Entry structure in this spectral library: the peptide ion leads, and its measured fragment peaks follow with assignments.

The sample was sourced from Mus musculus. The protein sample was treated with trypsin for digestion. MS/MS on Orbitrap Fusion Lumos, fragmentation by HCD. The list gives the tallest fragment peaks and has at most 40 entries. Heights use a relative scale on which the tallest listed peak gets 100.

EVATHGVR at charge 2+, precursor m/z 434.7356
129.102	2
133.097	1
157.108	2 [y1-H2O]
158.092	7 [y1-NH3]
175.119	100 [y1]
183.113	7
188.074	2
195.087	2 [internal HG]
201.123	17 [a2]
211.111	2 [b2-H2O]
226.117	2
229.119	3 [b2]
233.095	15
234.638	10 [y4 2+]
252.097	1
261.090	20
269.125	11
282.144	2 [b3-H2O]
285.162	5 [y5 2+]
287.135	17
288.151	2
304.161	7
311.677	2 [y6-H2O 2+]
320.680	5 [y6 2+]
331.209	12 [y3]
393.182	2
394.186	2
399.179	2
400.165	20
416.725	2
417.192	3
418.175	21
425.730	5 [parent-H2O 2+]
451.241	2 [y4-NH3]
468.266	13 [y4]
516.246	2
569.314	11 [y5]
622.342	1 [y6-H2O]
623.324	2 [y6-NH3]
640.351	24 [y6]
Confidence: secure

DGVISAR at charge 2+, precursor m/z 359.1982
129.102	11
136.076	4
141.066	15
147.113	9
157.134	10
158.093	19 [y1-NH3]
159.078	20
159.113	100
175.119	93 [y1]
183.114	15
185.129	12
187.073	18
187.108	4
201.124	5
215.115	6
229.130	22 [y2-NH3]
232.142	18
246.158	7 [y2]
250.154	10
258.147	4
286.147	5
299.689	20
324.205	10
333.190	10 [y3]
342.214	12
345.227	13
355.207	11
364.210	4
374.218	11
392.721	14
409.226	5
416.264	25
426.248	26
446.274	18 [y4]
482.275	24
499.301	13
525.306	5
527.296	22
528.310	4 [y5-NH3]
598.370	25
Confidence: probable

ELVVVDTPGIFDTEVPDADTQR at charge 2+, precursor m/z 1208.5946
129.102	49
149.074	25
175.118	21 [y1]
187.143	25
215.139	41 [a2]
243.135	39 [b2]
260.107	100
300.120	18
342.204	37 [b3]
344.181	15
373.191	43
401.166	21
404.227	19 [y3]
441.271	19 [b4]
520.257	14
590.294	26 [y5]
802.372	46 [y7]
871.487	19
871.826	22
872.163	25
872.490	25
901.455	16 [y8]
938.491	14
992.582	23
1109.617	14
1113.613	17
1131.540	31 [y10]
1220.706	14
1246.539	15 [y11]
1281.156	18
1284.804	16
1359.876	16
1393.603	29 [y12]
1559.696	23
1560.708	28
1563.703	14 [y14]
1660.773	86 [y15]
1761.805	18 [y16]
1876.839	29 [y17]
1975.870	14
Confidence: secure

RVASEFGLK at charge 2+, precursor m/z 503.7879
120.080	16 [Imm-F]
129.102	24 [y1-H2O]
130.086	26 [y1-NH3]
133.043	2
143.118	2
147.113	38 [y1]
157.107	2
183.149	3
211.152	3
260.197	10 [y2]
317.219	9 [y3]
414.247	3 [b4]
464.288	12 [y4]
494.784	6 [parent-H2O 2+]
495.279	10 [parent-NH3 2+]
497.271	2
498.266	2
514.276	12
515.289	16
526.265	4 [b5-NH3]
543.291	49 [b5]
565.312	4
625.313	3
642.334	4
656.322	6
662.365	9 [a6]
690.360	11 [b6]
719.386	18 [a7]
729.371	2 [b7-H2O]
730.356	9 [b7-NH3]
747.381	100 [b7]
751.402	5 [y7]
815.444	7
832.470	72 [a8]
843.441	2 [b8-NH3]
850.469	4 [y8]
860.465	36 [b8]
877.490	5
878.476	6
947.524	3
Confidence: secure

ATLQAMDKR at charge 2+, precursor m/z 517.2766
129.102	18
131.118	11
143.118	54
145.097	14 [a2]
147.113	13
171.113	42
173.092	18 [b2]
175.119	18 [y1]
187.144	12
201.124	29
215.139	8
230.120	15
242.150	31
257.161	21
258.143	37
268.166	17 [b3-H2O]
275.172	32
286.141	55
303.214	76 [y2]
361.137	11
365.688	10 [y6-H2O 2+]
366.180	18 [y6-NH3 2+]
371.213	13
376.220	28
386.207	8
413.718	8
431.236	15 [y7 2+]
481.759	10 [y8 2+]
500.282	9
548.270	26
549.283	18 [y4]
620.321	73 [y5]
635.302	91
687.400	9
730.369	12 [y6-H2O]
731.351	26 [b7]
748.382	100 [y6]
861.463	42 [y7]
863.411	77
934.448	52
Confidence: secure